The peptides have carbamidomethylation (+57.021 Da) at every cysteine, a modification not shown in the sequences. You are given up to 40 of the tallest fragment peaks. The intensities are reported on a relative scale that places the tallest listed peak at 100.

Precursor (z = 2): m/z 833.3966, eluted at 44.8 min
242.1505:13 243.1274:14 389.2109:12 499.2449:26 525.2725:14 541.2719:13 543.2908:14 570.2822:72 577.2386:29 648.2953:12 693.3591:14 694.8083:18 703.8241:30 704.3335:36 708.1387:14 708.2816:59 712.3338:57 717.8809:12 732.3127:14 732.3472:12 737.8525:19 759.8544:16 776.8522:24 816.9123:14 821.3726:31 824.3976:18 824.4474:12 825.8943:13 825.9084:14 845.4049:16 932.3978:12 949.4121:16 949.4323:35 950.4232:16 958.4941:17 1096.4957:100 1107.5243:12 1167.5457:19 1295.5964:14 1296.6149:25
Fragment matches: 577.2386 y5, 708.2816 y6, 821.3726 y7, 949.4323 y8, 1096.4957 y9, 1167.5457 y10, 1295.5964 y11, 648.2953 y11++, 712.3338 y12++, 776.8522 y13++, 499.2449 b4, 570.2822 b5, 845.4049 b7, 958.4941 b8, 932.3978 y8-NH3, 703.8241 y12-NH3++, 824.3976 prec-H2O++, 242.1505 internal-QL
Ranking:
1. LEQQAFQLMDDAEK [99%]
PTMs: none; Chemical formula: C71H112N18O26S; Calculated monoisotopic mass: 1664.7716 Da; Precursor error: +4.2 ppm; Bond coverage: 9 of 13; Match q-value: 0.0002; Observed mass: 1664.779 Da; Order not shown by the fragments: D10-K14

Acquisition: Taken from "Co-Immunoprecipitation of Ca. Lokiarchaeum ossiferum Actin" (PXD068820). Sample: Candidatus Lokiarchaeum ossiferum. Conditions of this sample: material: formaldehyde-crosslinked cell lysate; treatment: anti-Lokiactin antibody pull-down; extract: immunoprecipitation, on-bead digest. The peptides result from digestion with trypsin. The instrument used was timsTOF HT.